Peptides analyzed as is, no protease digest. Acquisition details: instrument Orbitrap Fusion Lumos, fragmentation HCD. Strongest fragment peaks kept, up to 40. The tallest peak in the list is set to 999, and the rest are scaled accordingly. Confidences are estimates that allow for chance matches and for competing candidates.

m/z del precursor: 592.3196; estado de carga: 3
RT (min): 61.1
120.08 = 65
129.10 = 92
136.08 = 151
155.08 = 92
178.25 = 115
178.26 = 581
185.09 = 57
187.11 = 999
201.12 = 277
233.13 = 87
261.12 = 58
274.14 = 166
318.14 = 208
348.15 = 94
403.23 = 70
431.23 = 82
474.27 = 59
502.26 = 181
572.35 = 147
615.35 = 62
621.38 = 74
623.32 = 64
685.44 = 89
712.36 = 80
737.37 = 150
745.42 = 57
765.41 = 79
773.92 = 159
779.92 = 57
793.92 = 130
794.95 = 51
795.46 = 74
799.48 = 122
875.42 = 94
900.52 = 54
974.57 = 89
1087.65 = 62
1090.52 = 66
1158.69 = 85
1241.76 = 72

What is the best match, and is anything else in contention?
DIERPTYTNLNRLIG [0.99]

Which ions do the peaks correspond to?
136.08 = immonium Y | 201.12 = a2 | 572.35 = y5 | 685.44 = y6 | 712.36 = b6 | 737.37 = b12 2+ | 765.41 = y13-NH3 2+ | 773.92 = y13 2+ | 793.92 = b13 2+ | 799.48 = y7 | 875.42 = b7 | 900.52 = y8 | 1090.52 = b9

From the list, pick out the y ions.
y5, y6, y7, y8 and y13.

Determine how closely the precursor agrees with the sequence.
The m/z calculates to 592.3197, so the error is -0.2 ppm.

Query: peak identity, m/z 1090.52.
At m/z 1090.52: b9, corresponding to the first 9 residues (DIERPTYTN), charge 1+.